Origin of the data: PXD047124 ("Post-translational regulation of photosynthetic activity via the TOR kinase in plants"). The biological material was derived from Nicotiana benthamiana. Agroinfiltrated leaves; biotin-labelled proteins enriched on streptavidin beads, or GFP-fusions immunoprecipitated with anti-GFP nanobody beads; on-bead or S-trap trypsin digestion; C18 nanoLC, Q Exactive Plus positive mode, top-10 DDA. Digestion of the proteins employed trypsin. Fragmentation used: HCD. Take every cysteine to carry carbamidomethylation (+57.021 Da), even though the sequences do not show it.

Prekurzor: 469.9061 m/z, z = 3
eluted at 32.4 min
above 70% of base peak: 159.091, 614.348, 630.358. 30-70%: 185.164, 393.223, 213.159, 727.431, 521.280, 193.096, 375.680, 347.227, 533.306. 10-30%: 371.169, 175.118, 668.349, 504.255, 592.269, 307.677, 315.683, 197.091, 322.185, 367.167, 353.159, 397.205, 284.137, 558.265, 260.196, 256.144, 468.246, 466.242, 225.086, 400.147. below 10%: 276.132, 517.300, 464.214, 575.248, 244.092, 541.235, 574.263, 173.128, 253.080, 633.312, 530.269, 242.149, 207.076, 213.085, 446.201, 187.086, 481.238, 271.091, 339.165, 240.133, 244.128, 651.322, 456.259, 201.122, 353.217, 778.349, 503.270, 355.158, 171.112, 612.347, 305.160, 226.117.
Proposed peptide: GYKDQWPWSIK
Match confidence: near certain, 99%
Modifications: none | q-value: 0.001
Assigned peaks:
* 260.196 = y2
* 347.227 = y3
* 533.306 = y4
* 630.358 = y5
* 315.683 = y5++
* 530.269 = y8++
* 464.214 = b4
* 592.269 = b5
* 778.349 = b6
* 612.347 = y5-H2O
* 446.201 = b4-H2O
* 574.263 = b5-H2O
* 575.248 = b5-NH3
* 193.096 = a2
* 353.159 = int. PWS-H2O
* 371.169 = int. PWS
* 558.265 = int. KDQW
* 159.091 = imm. W